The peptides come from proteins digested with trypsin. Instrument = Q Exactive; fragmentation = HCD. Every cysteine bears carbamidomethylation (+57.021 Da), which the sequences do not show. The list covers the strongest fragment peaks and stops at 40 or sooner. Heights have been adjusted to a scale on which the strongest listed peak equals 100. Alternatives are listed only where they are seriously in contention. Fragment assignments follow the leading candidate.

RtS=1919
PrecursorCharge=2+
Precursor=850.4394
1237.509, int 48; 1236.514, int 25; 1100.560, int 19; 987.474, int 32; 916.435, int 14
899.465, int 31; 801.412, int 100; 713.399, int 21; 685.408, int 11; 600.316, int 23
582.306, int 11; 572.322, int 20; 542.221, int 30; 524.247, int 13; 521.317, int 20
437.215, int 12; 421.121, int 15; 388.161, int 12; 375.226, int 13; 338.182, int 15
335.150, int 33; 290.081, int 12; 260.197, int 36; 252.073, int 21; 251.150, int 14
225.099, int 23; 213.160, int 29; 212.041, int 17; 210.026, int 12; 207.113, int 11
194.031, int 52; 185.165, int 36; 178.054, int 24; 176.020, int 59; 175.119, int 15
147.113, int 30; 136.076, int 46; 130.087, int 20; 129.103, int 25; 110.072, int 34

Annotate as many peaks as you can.
y1 147.113, y2 260.197, y3 375.226, y7 801.412, y8 916.435, y9 987.474, y10 1100.560, b2 213.160, b5 600.316, b6 713.399, b8 899.465, y1-H2O 129.103, y1-NH3 130.087, b5-H2O 582.306, a2 185.165, a5 572.322, a6 685.408, internal SH 225.099, internal HL 251.150, internal SHL 338.182, internal YSH 388.161, internal HLAD 437.215, internal PSNQD 542.221, immonium H 110.072, immonium Y 136.076

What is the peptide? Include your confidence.
#1 VLYSHLADPSNQDIK: confident

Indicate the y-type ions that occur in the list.
y1, y2, y3, y7, y8, y9 and y10.

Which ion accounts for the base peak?
The ion observed at m/z 801.412 is y7. It represents the last 7 residues (PSNQDIK), charge 1+.

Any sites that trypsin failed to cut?
No missed sites.

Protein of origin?
Aconitate hydratase, mitochondrial (A0A1I8GD75), residues 86 to 100 (not unique: other genes encoding it, 3).